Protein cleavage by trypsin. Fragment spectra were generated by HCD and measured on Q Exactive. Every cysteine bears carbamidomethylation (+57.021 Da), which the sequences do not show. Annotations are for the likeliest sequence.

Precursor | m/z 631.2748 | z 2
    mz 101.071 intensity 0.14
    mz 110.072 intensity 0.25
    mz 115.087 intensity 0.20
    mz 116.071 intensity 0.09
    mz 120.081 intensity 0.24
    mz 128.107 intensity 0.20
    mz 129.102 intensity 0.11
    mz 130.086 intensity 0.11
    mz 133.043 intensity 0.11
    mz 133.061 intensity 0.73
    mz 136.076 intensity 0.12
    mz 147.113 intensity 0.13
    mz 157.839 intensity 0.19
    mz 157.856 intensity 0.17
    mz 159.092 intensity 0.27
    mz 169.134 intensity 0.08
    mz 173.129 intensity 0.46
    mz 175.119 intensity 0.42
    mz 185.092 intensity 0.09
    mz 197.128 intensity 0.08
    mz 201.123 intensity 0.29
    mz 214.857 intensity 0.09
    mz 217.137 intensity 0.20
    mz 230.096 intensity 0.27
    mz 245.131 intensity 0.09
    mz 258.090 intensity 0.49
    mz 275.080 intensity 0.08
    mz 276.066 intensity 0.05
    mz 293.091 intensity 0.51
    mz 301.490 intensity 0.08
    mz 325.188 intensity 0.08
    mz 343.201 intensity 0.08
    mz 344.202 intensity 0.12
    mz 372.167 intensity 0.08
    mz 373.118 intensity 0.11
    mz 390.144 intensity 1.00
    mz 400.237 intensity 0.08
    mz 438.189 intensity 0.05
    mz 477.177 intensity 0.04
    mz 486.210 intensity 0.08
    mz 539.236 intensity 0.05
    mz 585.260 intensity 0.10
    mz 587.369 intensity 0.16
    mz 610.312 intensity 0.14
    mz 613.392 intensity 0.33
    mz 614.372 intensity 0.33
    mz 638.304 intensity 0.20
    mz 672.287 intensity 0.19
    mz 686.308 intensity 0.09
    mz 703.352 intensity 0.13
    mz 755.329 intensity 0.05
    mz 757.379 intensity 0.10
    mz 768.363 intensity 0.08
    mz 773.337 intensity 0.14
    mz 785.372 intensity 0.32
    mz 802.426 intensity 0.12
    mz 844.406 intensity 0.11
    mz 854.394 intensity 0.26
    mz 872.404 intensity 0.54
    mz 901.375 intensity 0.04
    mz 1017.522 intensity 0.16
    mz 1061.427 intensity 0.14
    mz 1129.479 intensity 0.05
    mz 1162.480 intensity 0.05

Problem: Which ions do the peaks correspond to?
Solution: 133.061 -> y1 +N, 293.091 -> y2 +C, 390.144 -> y3 +P, 477.177 -> y4 +S, 1061.427 -> y8, 1162.480 -> y9 +T, 201.123 -> b2 +VT, 638.304 -> b5 +WNH, 785.372 -> b6 +F, 872.404 -> b7 +S, 1129.479 -> b9 +PC, 275.080 -> y2-H2O, 276.066 -> y2-NH3, 373.118 -> y3-NH3, 854.394 -> b7-H2O, 173.129 -> a2, 610.312 -> a5, 757.379 -> a6, 844.406 -> a7, 185.092 -> SP internal, 230.096 -> PC-CO internal, 258.090 -> PC internal, 372.167 -> HFS internal, 438.189 -> WNH internal, 486.210 -> NHFS internal, 539.236 -> TWNH internal, 585.260 -> WNHF internal, 110.072 -> H immonium, 120.081 -> F immonium, 133.043 -> C(cam) immonium, 159.092 -> W immonium

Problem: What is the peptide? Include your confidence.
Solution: VTWNHFSPCN - 99%

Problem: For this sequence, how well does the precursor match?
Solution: The mass error is +0.4 ppm, as the calculated m/z is 631.2746.

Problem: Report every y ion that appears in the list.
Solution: y1, y2, y3, y4, y8 and y9.